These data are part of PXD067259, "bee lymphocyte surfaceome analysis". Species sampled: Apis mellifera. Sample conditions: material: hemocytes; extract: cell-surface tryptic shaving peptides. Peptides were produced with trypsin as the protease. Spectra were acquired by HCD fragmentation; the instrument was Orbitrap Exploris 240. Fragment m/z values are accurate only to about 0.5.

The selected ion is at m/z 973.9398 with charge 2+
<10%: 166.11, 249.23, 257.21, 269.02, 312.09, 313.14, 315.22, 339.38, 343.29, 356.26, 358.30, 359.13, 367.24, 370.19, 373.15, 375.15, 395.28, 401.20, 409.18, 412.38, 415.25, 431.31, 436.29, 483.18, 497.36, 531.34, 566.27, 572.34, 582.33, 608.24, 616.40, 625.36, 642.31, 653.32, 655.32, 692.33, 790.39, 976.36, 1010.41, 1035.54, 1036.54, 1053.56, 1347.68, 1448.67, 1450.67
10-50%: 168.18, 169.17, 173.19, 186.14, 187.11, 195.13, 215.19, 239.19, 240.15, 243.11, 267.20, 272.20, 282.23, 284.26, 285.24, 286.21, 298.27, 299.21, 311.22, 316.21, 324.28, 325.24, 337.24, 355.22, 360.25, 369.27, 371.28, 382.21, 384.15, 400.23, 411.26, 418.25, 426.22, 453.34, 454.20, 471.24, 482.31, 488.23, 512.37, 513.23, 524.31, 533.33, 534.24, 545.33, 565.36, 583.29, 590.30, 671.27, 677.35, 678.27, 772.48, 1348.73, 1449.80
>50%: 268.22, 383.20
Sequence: QGVDVTANQDEISGHETF
How sure: near certain, 99%
Modified residues: none; Chemical formula: C81H123N23O33; Precursor mass error: -0.2 ppm; Bond coverage: 12 of 17; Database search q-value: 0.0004; From protein: Protein singed (412722, A0A7M7IGN5); Residues: 296-313; Organism: Apis mellifera; Neutral mass: 1945.865 Da; Order not fixed by the main ion series: Q1-G2, N8-E11, H15-E16
What each peak is:
166.11  y1
267.20  y2
533.33  y4
590.30  y5
677.35  y6
790.39  y7
1347.68  y12
1448.67  y13
186.14  b2
285.24  b3
400.23  b4
671.27  b7
249.23  y2-H2O
168.18  b2-H2O
268.22  b3-NH3
382.21  b4-H2O
383.20  b4-NH3
482.31  b5-NH3
582.33  b6-H2O
583.29  b6-NH3
653.32  b7-H2O
1010.41  b10-H2O
257.21  a3
471.24  a5
572.34  a6 or y5-H2O
384.15  b4-NH3 isotope
401.20  b4 isotope
678.27  y6 isotope